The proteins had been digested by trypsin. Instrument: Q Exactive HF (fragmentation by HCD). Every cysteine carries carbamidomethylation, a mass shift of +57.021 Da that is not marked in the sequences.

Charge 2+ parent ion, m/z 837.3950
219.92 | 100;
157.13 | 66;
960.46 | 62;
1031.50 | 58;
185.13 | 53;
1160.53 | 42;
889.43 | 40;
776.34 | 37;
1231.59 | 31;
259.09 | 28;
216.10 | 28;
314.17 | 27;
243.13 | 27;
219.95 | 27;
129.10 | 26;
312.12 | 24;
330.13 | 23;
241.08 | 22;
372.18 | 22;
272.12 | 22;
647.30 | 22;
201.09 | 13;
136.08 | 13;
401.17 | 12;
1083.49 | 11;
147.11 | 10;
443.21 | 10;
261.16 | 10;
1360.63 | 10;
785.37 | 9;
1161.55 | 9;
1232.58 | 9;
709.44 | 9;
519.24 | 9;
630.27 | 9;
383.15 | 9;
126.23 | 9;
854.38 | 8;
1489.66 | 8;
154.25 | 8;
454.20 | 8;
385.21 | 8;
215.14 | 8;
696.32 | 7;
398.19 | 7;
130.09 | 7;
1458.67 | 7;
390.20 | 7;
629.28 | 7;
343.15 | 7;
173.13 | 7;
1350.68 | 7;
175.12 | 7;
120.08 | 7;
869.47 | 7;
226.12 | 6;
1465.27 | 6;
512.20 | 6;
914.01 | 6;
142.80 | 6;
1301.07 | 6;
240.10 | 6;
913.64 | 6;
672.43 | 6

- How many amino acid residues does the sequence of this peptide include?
  15 residues.

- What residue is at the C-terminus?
  K, that is, lysine.

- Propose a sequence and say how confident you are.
  ALEEAEAALEQEENK
Est. probability: 99%

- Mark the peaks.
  [(129.10, "y1-H2O"), (130.09, "y1-NH3"), (147.11, "y1"), (157.13, "a2"), (185.13, "b2"), (201.09, "int(EA)"), (215.14, "int(LE-CO)"), (241.08, "int(EE-H2O)"), (243.13, "int(LE)"), (259.09, "int(EE)"), (261.16, "y2"), (272.12, "int(AEA)"), (312.12, "int(EEA-H2O)"), (314.17, "b3"), (330.13, "int(EEA)"), (372.18, "y3-H2O"), (385.21, "int(EAAL)"), (390.20, "y3"), (401.17, "int(EAEA)"), (443.21, "b4"), (519.24, "y4"), (629.28, "y5-H2O"), (630.27, "y5-NH3"), (647.30, "y5"), (696.32, "b7-H2O"), (776.34, "y6"), (785.37, "b8"), (889.43, "y7"), (960.46, "y8"), (1031.50, "y9"), (1160.53, "y10"), (1231.59, "y11"), (1360.63, "y12"), (1489.66, "y13")]

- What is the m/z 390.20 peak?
  m/z: 390.20 | Ion: y3 | Description: the last 3 residues (ENK), charge 1+

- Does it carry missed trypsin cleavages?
  There are none.

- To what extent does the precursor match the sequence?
  The theoretical value, m/z 837.3969, yields a relative error of -2.2 ppm.

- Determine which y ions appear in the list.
  y1, y2, y3, y4, y5, y6, y7, y8, y9, y10, y11, y12 and y13.